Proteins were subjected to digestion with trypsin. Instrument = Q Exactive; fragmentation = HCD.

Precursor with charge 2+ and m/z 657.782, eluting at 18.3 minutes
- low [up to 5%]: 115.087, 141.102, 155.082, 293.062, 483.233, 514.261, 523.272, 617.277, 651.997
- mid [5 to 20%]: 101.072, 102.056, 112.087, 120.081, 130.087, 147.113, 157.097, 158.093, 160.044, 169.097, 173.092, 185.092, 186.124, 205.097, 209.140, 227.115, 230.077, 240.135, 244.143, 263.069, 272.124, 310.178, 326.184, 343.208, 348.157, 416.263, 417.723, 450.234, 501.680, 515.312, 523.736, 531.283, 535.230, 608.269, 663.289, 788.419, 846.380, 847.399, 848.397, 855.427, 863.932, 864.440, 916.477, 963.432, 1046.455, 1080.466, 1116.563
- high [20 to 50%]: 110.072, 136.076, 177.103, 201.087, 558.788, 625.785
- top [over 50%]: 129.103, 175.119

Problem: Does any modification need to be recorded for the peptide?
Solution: Yes, as follows: oxidation on M3 and carbamidomethylation on C9.

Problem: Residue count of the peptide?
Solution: Peptide length = 11 residues.

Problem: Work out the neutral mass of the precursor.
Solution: Taking the proton mass 1.00728 off the m/z and then multiplying by 2 gives 1313.549 Da.

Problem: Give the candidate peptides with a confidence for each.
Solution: GFM[Oxidation]DGKQAC[Carbamidomethyl]ER 99%

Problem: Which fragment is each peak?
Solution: 175.119 [y1]; 625.785 [prec-CH4SO++]; 177.103 [a2]; 120.081 [Imm-F]; 663.289 [y5]; 205.097 [b2]; 535.230 [y4]; 102.056 [Imm-E]; 963.432 [y8]; 112.087 [Imm-R-NH3]; 101.072 [Imm-Q]; 158.093 [y1-NH3]

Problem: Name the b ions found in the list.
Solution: b2.

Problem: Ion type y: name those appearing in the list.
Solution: y1, y4, y5 and y8.

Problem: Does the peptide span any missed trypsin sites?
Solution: 1; cleavage was missed after K6.